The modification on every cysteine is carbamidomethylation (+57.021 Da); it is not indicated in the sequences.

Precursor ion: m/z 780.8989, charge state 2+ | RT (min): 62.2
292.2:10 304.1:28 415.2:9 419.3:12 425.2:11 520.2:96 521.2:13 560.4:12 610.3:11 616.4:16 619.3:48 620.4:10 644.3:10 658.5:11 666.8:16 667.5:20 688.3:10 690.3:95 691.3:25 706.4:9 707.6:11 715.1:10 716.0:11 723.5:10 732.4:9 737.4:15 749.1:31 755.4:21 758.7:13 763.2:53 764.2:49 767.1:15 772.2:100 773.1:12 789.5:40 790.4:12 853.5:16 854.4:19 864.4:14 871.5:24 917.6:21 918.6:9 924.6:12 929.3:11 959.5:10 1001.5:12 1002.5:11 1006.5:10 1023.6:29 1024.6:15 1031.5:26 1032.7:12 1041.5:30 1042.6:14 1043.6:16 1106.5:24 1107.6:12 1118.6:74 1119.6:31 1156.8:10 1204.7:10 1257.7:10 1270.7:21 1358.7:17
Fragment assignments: 304.1: y2 +ER, 419.3: y3 +D, 520.2: y4 +T, 619.3: y5 +V, 690.3: y6 +A, 789.5: y7 +V, 917.6: y8 +Q, 1031.5: y9 +N, 1118.6: y10 +S, 644.3: b6, 871.5: b8 +QV, 1041.5: b10 +AV, 1257.7: b12 +TD, 425.2: b4-H2O, 755.4: b7-NH3, 853.5: b8-H2O, 854.4: b8-NH3, 924.6: b9-H2O, 1023.6: b10-H2O, 415.2: a4, 616.4: y11++ or a6, 772.2: prec-H2O++, 521.2: y4 13C, 620.4: y5 13C, 691.3: y6 13C, 790.4: y7 13C, 918.6: y8 13C, 1042.6: b10 13C, 1119.6: y10 13C
Call: LDTISNQVAVTDER
P(correct): 0.99
Modifications: none | Chemical formula: C64H109N19O26 | Monoisotopic mass: 1559.7791 Da | Intensity explained: 61% | Cleavages seen: 9 of 13 | Order taken from the database: L1-I4, E13-R14

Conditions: The biological source of the sample is Bacillus subtilis subsp. subtilis str. 168. Recorded for this sample: strain: 168 trp+; material: cells; extract: trypsin digest; method: LTQ Orbitrap Elite, CID. The protein sample was treated with trypsin for digestion. Ions fragmented via CID. Fragment m/z values are accurate only to about 0.5.